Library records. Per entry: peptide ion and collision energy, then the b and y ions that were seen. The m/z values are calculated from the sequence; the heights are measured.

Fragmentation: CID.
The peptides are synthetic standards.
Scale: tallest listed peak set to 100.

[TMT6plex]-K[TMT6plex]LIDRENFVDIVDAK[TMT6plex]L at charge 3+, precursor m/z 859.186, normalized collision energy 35
1008.580 <100.0> "b13++"
560.397 <53.0> "y3"
887.576 <49.0> "y6"
844.990 <48.0> "b10++"
824.467 <46.0> "y12++"
928.623 <35.0> "b4"
774.492 <20.0> "y5"
951.067 <17.0> "b12++"
1044.099 <17.0> "b14++"
675.424 <16.0> "y4"
901.532 <16.0> "b11++"
737.943 <14.0> "b8++"
1002.603 <12.0> "y7"
787.477 <11.0> "b9++"
587.428 <10.0> "b1"
700.512 <8.0> "b2"
664.409 <7.0> "b7++"
489.360 <6.0> "y2"
813.596 <6.0> "b3"
464.815 <5.0> "b4++"
607.387 <5.0> "b6++"
746.416 <5.0> "y11++"
1101.672 <5.0> "y8"
542.866 <3.0> "b5++"
995.065 <3.0> "y15++"
624.874 <2.0> "y9++"
938.523 <2.0> "y14++"
1248.740 <2.0> "y9"
1491.826 <2.0> "y11"
350.760 <1.0> "b2++"
387.750 <1.0> "y5++"
407.302 <1.0> "b3++"
681.895 <1.0> "y10++"
881.980 <1.0> "y13++"
1213.767 <1.0> "b6"
1222.728 <1.0> "b15++"
1362.783 <1.0> "y10"
1647.927 <1.0> "y12"
1688.974 <1.0> "b10"

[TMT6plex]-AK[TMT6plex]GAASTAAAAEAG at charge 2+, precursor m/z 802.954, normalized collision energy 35
729.919 <100.0> "b12++"
629.880 <75.4> "b10++"
665.398 <55.4> "b11++"
594.361 <50.8> "b9++"
765.438 <46.1> "b13++"
558.843 <23.1> "b8++"
523.324 <7.7> "b7++"
715.487 <7.7> "b3"
1187.715 <7.7> "b9"
1116.678 <6.2> "b8"
857.561 <4.6> "b5"
1045.641 <4.6> "b7"
1258.752 <4.6> "b10"
658.465 <3.1> "b2"
786.524 <3.1> "b4"
944.593 <3.1> "b6"
1329.789 <3.1> "b11"

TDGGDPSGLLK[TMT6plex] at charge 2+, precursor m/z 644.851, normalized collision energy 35
843.550 <100.0> "y6"
489.360 <46.0> "y2"
376.276 <42.0> "y1"
446.152 <42.0> "b5"
422.279 <26.0> "y6++"
800.342 <23.0> "b9"
913.426 <22.0> "b10"
659.465 <19.0> "y4"
630.237 <16.0> "b7"
602.444 <15.0> "y3"
536.814 <14.0> "y9++"
746.497 <8.0> "y5"
687.258 <6.0> "b8"
331.125 <5.0> "b4"
594.327 <5.0> "y10++"
958.577 <4.0> "y7"
217.082 <3.0> "b2"
479.792 <3.0> "y7++"
274.103 <2.0> "b3"
543.205 <2.0> "b6"
1015.599 <2.0> "y8"
373.752 <1.0> "y5++"
508.303 <1.0> "y8++"
1072.620 <1.0> "y9"

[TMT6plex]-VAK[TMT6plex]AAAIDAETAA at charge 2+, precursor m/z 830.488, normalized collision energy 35
599.882 <100.0> "b8++"
699.922 <63.0> "b10++"
750.445 <53.0> "b11++"
785.964 <52.0> "b12++"
635.400 <27.0> "b9++"
485.826 <15.0> "b6++"
542.368 <14.0> "b7++"
1083.729 <7.0> "b7"
970.645 <6.0> "b6"
757.534 <5.0> "b3"
899.608 <5.0> "b5"
1198.756 <4.0> "b8"
1331.737 <3.0> "y12"
1398.836 <3.0> "b10"
329.239 <2.0> "b1"
400.276 <2.0> "b2"
1269.793 <2.0> "b9"
690.330 <1.0> "y7"

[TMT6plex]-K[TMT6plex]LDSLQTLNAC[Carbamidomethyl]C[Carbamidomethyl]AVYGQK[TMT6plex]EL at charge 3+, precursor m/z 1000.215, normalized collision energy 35
967.516 <100.0> "b13++"
966.546 <90.0> "y6"
803.482 <61.0> "y5"
771.966 <53.0> "b10++"
1098.582 <53.0> "b15++"
736.448 <46.0> "b9++"
1017.050 <35.0> "b14++"
931.997 <30.0> "b12++"
1065.614 <27.0> "y7"
408.273 <21.0> "b3++"
622.884 <21.0> "b7++"
1136.651 <18.0> "y8"
851.982 <17.0> "b11++"
679.426 <16.0> "b8++"
1191.121 <16.0> "b17++"
1296.682 <16.0> "y9"
815.539 <15.0> "b3"
1127.092 <15.0> "b16++"
1456.713 <15.0> "y10"
572.361 <11.0> "b6++"
618.402 <10.0> "y3"
877.942 <10.0> "y13++"
1357.846 <10.0> "b8"
1641.793 <10.0> "y12"
728.860 <9.0> "y10++"
746.461 <9.0> "y4"
1143.714 <8.0> "b6"
1542.926 <8.0> "b10"
1527.750 <7.0> "y11"
902.571 <5.0> "b4"
1244.761 <5.0> "b7"
587.428 <4.0> "b1"
700.512 <4.0> "b2"
821.400 <4.0> "y12++"
1015.655 <4.0> "b5"
1471.888 <4.0> "b9"
1702.956 <3.0> "b11"
451.789 <2.0> "b4++"
508.331 <2.0> "b5++"
764.378 <2.0> "y11++"
483.777 <1.0> "y6++"
928.466 <1.0> "y14++"
1092.553 <1.0> "y17++"
1369.750 <1.0> "b18++"
1754.877 <1.0> "y13"

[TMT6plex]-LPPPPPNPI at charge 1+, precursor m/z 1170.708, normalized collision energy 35
828.461 <100.0> "y8"
634.356 <42.0> "y6"
537.303 <11.0> "y5"
731.409 <9.0> "y7"
942.561 <5.0> "b7"
440.250 <2.0> "y4"
1039.614 <1.0> "b8"

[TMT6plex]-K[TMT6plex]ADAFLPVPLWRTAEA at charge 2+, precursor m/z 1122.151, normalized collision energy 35
1077.627 <100.0> "b15++"
773.492 <83.0> "b3"
1470.810 <76.0> "y13"
991.598 <45.0> "b5"
1104.682 <42.0> "b6"
943.500 <32.0> "y8"
1139.621 <28.0> "y10"
1300.803 <28.0> "b8"
1013.106 <20.0> "b14++"
587.428 <18.0> "b1"
1252.705 <14.0> "y11"
927.064 <12.0> "b12++"
977.588 <12.0> "b13++"
1656.874 <11.0> "y15"
658.465 <10.0> "b2"
1042.568 <10.0> "y9"
844.529 <9.0> "b4"
1399.773 <9.0> "y12"
1585.837 <8.0> "y14"
1201.734 <7.0> "b7"
650.905 <5.0> "b8++"
733.363 <5.0> "y6"
828.941 <5.0> "y15++"
849.013 <4.0> "b11++"
1510.940 <4.0> "b10"
735.909 <3.0> "y13++"
755.974 <3.0> "b10++"
846.447 <3.0> "y7"
472.253 <2.0> "y8++"
547.283 <2.0> "y5"
699.431 <2.0> "b9++"
700.390 <2.0> "y12++"
793.422 <2.0> "y14++"
1697.019 <2.0> "b11"

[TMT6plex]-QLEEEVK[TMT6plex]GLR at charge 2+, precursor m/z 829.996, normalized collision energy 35
801.551 <100.0> "y5"
729.398 <81.0> "b4"
1301.763 <81.0> "y9"
1059.636 <74.0> "y7"
600.355 <71.0> "b3"
1188.679 <67.0> "y8"
742.940 <66.0> "b9++"
358.229 <59.0> "b1"
858.441 <57.0> "b5"
930.593 <52.0> "y6"
1484.872 <50.0> "b9"
471.313 <35.0> "b2"
651.385 <23.0> "y9++"
702.482 <22.0> "y4"
957.509 <22.0> "b6"
657.887 <21.0> "b7++"
1314.767 <21.0> "b7"
530.322 <14.0> "y7++"
686.398 <13.0> "b8++"
1371.788 <13.0> "b8"
345.224 <11.0> "y3"
594.843 <6.0> "y8++"
401.279 <5.0> "y5++"
288.203 <1.0> "y2"

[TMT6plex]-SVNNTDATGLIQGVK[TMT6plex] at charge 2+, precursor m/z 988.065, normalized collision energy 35
860.431 <100.0> "b6"
1115.699 <83.0> "y9"
376.276 <31.0> "y1"
532.366 <31.0> "y3"
1315.706 <31.0> "b11"
660.424 <29.0> "y4"
1202.621 <29.0> "b10"
1599.854 <27.0> "b14"
943.614 <26.0> "y7"
773.508 <25.0> "y5"
1443.764 <21.0> "b12"
931.468 <20.0> "b7"
1044.661 <20.0> "y8"
1032.516 <17.0> "b8"
1230.725 <16.0> "y10"
644.357 <14.0> "b4"
1559.859 <14.0> "y13"
745.404 <13.0> "b5"
1089.537 <13.0> "b9"
530.314 <10.0> "b3"
1331.773 <10.0> "y11"
1445.816 <9.0> "y12"
416.271 <8.0> "b2"
1500.786 <8.0> "b13"
886.592 <7.0> "y6"
475.344 <6.0> "y2"
317.202 <5.0> "b1"
1658.927 <5.0> "y14"